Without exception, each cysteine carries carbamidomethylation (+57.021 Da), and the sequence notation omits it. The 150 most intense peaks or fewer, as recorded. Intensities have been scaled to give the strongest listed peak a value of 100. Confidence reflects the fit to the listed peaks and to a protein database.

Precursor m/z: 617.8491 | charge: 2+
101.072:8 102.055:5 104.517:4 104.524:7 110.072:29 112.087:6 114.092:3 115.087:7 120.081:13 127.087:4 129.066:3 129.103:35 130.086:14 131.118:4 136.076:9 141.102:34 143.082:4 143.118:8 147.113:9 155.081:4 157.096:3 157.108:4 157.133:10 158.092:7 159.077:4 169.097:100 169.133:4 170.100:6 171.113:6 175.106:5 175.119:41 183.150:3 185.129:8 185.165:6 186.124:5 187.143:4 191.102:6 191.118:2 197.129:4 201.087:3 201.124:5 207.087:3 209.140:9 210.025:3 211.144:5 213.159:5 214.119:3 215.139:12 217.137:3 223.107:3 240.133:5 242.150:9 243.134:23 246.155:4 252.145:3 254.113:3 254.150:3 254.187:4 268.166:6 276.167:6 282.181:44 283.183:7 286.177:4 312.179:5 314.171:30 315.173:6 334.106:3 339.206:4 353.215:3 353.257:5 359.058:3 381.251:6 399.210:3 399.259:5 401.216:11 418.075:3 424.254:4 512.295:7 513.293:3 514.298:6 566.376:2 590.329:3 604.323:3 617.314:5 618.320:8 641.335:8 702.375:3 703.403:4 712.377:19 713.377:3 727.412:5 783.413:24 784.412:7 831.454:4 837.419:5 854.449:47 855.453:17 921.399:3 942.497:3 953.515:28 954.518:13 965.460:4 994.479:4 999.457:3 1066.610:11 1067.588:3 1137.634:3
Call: PAIVAAAELSHR
Probability correct: 0.99
Other contenders: none found
PTMs: none | Theoretical neutral mass: 1233.6830 Da | Explained intensity: 67% | Backbone bonds with an ion: 11 of 11 | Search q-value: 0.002 | Species: Bordetella bronchiseptica
Annotation: {"169.097": "b2", "854.449": "y8", "282.181": "b3", "175.119": "y1", "141.102": "a2", "314.171": "internal AEL", "110.072": "Imm-H", "953.515": "y9", "783.413": "y7", "243.134": "internal EL", "712.377": "y6", "855.453": "y8 13C", "954.518": "y9 13C", "215.139": "internal EL-CO", "1066.610": "y10", "157.133": "internal AI-CO", "242.150": "internal VAA", "185.129": "internal AI", "641.335": "y5", "143.118": "internal VA-CO", "512.295": "y4", "784.412": "y7 13C", "115.087": "internal AA-CO", "283.183": "b3 13C", "158.092": "y1-NH3", "171.113": "internal VA", "185.165": "internal IV-CO", "381.251": "b4", "112.087": "Imm-R-NH3", "170.100": "b2 13C", "315.173": "internal AEL 13C", "353.257": "a4", "102.055": "Imm-E", "312.179": "y2", "213.159": "internal IV", "201.124": "internal LS", "837.419": "y8-NH3", "254.187": "a3", "143.082": "internal AA", "157.108": "y1-H2O", "713.377": "y6 13C", "1137.634": "y11", "201.087": "internal AE", "513.293": "y4 13C", "399.210": "y3", "214.119": "internal AAA"}

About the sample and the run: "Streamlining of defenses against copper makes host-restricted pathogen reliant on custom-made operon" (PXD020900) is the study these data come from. Taxon: Bordetella bronchiseptica. Experimental condition: material: cells; medium: Stainer-Scholte medium. For digestion, trypsin was used. Which instrument? Q Exactive.